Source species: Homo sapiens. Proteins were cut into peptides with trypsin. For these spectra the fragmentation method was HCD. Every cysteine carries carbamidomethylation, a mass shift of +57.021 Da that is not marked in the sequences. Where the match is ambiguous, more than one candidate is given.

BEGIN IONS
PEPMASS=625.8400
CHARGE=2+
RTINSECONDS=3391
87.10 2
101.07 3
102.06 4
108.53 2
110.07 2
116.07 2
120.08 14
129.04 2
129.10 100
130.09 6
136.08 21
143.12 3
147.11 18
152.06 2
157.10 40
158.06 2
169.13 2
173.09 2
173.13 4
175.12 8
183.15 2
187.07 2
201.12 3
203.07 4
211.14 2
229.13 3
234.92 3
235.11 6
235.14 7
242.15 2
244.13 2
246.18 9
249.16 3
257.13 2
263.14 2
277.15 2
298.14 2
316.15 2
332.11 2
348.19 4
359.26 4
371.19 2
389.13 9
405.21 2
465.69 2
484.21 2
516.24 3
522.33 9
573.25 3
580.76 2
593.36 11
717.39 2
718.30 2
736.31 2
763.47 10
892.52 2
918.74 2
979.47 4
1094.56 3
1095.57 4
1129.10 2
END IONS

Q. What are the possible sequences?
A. (carb)-ISDEGIAYLVK (90%)

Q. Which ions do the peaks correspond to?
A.
y1: 147.11
y2: 246.18
y3: 359.26
y4: 522.33
y5: 593.36
y7: 763.47
y8: 892.52
y10: 1094.56
b1: 157.10
b2: 244.13
y1-NH3: 130.09
a1: 129.10
EG internal: 187.07
SD internal: 203.07
AY internal: 235.11
GIA internal: 242.15
YL-CO internal: 249.16
YL internal: 277.15
SDE internal: 332.11
IAY internal: 348.19
EGIA internal: 371.19
SDEG internal: 389.13
GIAY internal: 405.21
imm E: 102.06
imm Y: 136.08
y10+i: 1095.57